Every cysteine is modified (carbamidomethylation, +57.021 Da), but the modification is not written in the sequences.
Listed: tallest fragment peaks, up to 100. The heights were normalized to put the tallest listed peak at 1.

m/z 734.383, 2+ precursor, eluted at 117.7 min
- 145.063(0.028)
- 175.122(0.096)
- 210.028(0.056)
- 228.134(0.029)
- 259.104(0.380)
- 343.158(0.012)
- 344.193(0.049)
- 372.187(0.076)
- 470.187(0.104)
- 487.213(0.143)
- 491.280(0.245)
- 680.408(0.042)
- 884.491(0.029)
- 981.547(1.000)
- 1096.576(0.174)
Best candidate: SGNLDPGFTIYKR
ID confidence: high
Calculated mass: 1466.7518 Da; Matched intensity: 98%; Backbone bonds with an ion: 7 of 12; From protein: Tail-specific protease prc (prc, Q88M55); Order not shown by the fragments: S1-G2, G7-F8, T9-K12
Assigned peaks:
981.547	y8
259.104	b3
491.280	y8^2
1096.576	y9
487.213	b5
470.187	b5-17
175.122	y1
372.187	b4
344.193	a4
680.408	y5
884.491	y7
228.134	NL internal
145.063	b2
343.158	NLD internal

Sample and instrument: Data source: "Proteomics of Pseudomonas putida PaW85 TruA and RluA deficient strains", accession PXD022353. The sample is from Pseudomonas putida KT2440. The sample: strain: PaW85 (KT2440 isogenic); material: whole cells; genotype: truA deletion; medium: M9 glucose + casamino acids; time: mid-log phase. Digestion protease: trypsin. Measurements were performed with LTQ Orbitrap XL as the instrument.